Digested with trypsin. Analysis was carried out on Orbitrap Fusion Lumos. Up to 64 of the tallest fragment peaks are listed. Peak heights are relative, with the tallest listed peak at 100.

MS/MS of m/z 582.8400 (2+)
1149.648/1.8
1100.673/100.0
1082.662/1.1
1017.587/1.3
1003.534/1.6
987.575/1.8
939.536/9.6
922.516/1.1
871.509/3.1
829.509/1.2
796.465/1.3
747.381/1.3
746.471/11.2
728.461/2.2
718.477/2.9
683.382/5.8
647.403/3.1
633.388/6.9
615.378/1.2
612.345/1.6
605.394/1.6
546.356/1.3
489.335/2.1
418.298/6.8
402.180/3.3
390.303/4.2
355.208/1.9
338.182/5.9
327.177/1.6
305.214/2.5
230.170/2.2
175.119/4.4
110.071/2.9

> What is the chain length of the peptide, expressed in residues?
8 residues in total.

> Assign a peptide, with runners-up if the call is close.
[TMTpro]-IAGSLPM[Oxidation]R
Confidence: 0.99

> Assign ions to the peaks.
175.119 (y1), 305.214 (tag ion), 355.208 (y3-CH4SO), 390.303 (a1), 402.180 (y3-NH3), 418.298 (b1), 489.335 (b2), 546.356 (b3), 605.394 (a4), 612.345 (y6-CH4SO), 615.378 (b4-H2O), 633.388 (b4), 683.382 (y7-CH4SO), 718.477 (a5), 728.461 (b5-H2O), 746.471 (b5), 747.381 (y7)

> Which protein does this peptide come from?
Titin (Ttn, A2ASS6), residues 5024 to 5031.

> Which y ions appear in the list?
y1 and y7.